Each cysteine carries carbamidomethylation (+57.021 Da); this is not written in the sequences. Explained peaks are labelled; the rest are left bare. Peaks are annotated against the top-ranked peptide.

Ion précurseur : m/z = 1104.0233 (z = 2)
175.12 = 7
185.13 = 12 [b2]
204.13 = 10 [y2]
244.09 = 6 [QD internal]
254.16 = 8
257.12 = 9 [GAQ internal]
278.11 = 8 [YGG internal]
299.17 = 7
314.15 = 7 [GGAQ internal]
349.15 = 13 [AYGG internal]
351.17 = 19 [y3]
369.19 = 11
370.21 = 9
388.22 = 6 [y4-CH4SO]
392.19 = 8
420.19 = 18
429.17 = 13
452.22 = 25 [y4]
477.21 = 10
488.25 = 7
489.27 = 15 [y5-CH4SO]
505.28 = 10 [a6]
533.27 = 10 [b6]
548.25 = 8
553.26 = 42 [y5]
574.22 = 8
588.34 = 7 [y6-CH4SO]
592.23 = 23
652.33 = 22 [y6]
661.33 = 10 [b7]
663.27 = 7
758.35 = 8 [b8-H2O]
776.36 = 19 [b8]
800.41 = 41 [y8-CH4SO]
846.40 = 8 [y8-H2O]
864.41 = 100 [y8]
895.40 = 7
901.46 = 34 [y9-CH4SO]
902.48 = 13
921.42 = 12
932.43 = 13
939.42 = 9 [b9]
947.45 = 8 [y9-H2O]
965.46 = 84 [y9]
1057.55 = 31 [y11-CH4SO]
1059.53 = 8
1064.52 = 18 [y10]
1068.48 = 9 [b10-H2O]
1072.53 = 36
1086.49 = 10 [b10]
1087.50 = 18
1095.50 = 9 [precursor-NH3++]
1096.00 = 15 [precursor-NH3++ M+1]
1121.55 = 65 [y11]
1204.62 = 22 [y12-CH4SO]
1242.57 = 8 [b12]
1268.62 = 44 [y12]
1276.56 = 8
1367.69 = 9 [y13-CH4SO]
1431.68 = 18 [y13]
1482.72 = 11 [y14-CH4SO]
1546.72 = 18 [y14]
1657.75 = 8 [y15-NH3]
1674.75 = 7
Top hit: IAYGGAQDYFGVTPDVTTM(ox)GK - 0.99
Mods: oxidation on M19; Monoisotopic mass: 2206.0252 Da; Precursor mass error: +3.1 ppm; Explained intensity: 76%; Cleavages seen: 14 of 20; Taxon: Ectocarpus siliculosus

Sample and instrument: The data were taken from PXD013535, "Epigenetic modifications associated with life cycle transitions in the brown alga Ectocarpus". Sample source (organism): Ectocarpus siliculosus. Recorded for this sample: strain: Ec32; material: histones from isolated nuclei; extract: acid-extracted histones, SDS-PAGE gel band, protease digest. Proteins were digested with trypsin. Instrument and fragmentation method: Q Exactive HF-X, HCD.